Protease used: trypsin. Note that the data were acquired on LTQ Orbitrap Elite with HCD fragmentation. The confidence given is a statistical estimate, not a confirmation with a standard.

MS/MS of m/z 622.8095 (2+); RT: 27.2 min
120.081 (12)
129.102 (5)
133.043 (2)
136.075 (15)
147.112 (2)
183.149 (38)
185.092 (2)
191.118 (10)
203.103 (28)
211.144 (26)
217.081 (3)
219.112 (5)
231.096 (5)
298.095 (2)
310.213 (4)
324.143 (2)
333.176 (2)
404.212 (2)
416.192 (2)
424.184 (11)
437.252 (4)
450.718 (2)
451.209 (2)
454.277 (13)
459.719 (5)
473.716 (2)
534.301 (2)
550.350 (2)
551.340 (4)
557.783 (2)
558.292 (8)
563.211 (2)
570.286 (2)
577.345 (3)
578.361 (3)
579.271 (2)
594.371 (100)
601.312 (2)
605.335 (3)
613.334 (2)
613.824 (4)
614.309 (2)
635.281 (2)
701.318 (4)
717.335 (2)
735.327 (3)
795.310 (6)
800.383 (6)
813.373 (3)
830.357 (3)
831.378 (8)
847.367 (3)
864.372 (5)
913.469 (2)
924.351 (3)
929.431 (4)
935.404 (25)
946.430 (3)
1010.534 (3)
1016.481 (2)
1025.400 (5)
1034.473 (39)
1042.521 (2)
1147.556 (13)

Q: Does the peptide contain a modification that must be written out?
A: No.

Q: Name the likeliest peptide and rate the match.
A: PLVAERAGTDES
Match probability: 99%

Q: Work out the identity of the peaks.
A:
1034.473  y10
183.149  a2
211.144  b2
935.404  y9
1147.556  y11
864.372  y8
310.213  b3
217.081  y2-H2O
1010.534  b10
735.327  y7
570.286  b11^2

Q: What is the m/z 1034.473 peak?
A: The ion y10 accounts for m/z 1034.473: the last 10 residues (VAERAGTDES), charge 1+.

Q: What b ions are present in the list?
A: b2, b3, b10 and b11.